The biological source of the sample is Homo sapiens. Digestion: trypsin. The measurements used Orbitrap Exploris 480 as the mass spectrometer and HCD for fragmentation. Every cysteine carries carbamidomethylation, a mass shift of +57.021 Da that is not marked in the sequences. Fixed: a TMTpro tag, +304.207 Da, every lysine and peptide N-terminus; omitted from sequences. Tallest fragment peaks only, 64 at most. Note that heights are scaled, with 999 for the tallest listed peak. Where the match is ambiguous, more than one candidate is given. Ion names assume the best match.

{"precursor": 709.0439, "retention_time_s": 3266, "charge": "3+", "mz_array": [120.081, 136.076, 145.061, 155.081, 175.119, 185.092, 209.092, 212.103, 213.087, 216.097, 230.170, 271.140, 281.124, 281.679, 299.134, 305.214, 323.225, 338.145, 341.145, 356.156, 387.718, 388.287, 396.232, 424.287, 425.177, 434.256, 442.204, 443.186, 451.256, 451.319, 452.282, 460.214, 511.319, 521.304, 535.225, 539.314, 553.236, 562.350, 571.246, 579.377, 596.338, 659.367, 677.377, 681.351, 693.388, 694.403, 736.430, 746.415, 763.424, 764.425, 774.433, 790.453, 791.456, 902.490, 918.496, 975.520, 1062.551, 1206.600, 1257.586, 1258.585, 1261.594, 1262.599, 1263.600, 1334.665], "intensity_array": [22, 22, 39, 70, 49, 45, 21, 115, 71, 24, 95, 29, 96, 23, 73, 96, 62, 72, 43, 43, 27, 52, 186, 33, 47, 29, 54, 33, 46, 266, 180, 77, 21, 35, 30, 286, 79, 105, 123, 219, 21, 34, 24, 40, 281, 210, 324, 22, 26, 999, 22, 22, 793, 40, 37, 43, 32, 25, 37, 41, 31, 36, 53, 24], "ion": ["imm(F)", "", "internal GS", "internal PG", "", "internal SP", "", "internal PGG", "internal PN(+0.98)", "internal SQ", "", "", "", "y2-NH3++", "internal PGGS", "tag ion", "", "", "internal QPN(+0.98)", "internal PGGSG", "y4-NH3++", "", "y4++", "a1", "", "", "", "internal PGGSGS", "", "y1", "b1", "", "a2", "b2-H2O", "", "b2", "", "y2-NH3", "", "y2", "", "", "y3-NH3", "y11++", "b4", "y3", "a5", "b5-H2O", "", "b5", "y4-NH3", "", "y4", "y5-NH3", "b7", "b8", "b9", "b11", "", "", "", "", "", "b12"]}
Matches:
* FSPGAPGGSGSQPN(+0.98)QK 0.98
Mods: deamidation on N14
Elemental formula: C80[13C]14H147N21[15N]4O30
Monoisotopic mass: 2124.1097 Da
Intensity explained: 79%
Bonds covered: 12 of 15
Observed mass: 2124.110 Da
Stretches of unproven order: P3-G4, P6-G7, G10-S11